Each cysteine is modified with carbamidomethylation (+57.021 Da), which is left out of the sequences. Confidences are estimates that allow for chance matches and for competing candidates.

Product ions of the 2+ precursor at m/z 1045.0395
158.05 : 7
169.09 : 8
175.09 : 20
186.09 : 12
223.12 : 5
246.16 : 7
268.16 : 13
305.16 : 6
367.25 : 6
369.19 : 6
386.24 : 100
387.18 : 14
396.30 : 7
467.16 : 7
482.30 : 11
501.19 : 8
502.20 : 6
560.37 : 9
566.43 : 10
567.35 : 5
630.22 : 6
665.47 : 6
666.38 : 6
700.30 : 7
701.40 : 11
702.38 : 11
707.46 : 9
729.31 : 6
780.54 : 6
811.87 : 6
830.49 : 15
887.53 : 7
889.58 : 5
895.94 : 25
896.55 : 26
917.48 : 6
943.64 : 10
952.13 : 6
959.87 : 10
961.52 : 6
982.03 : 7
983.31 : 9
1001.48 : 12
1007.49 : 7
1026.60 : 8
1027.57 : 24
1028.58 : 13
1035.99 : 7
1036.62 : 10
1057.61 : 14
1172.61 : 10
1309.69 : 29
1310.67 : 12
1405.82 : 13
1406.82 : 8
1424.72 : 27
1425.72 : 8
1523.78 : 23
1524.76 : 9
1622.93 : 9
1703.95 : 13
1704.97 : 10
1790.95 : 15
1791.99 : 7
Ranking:
  LGKPAVVDHDNITVEDPNR, probability 99%
Mods: none; Formula: C89H145N27O31; Precursor mass error: +2.1 ppm; Bonds covered: 15 of 18; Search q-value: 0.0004; Protein: Uncharacterized protein (Tb09.160.4750, Q38ET1); Organism: Trypanosoma brucei
Peak annotations: 158.05 y1-NH3 | 175.09 y1 | 369.19 y3-NH3 | 386.24 y3 | 387.18 y3 isotope | 396.30 b4 | 501.19 y4 | 566.43 b6 | 630.22 y5 | 665.47 b7 | 729.31 y6 | 780.54 b8 | 811.87 y14++ | 830.49 y7 | 889.58 a9 | 895.94 y16++ | 917.48 b9 | 943.64 y8 | 1035.99 parent-H2O++ | 1057.61 y9 | 1172.61 y10 | 1309.69 y11 | 1310.67 y11 isotope | 1424.72 y12 | 1425.72 y12 isotope | 1523.78 y13 | 1524.76 y13 isotope | 1622.93 y14 | 1703.95 b16 | 1704.97 b16 isotope | 1790.95 y16 | 1791.99 y16 isotope

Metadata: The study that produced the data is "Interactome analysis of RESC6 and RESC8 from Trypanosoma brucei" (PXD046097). Sample from Trypanosoma brucei. Sample details: strain: procyclic form 29-13; material: mitochondrial extract; extract: streptavidin pulldown of biotinylated proteins; genotype: RESC8-TurboID, RESC14 RNAi. The proteins underwent trypsin digestion. Instrument and fragmentation method: Orbitrap Fusion Lumos, HCD. Expect fragment mass errors of up to 0.5 m/z.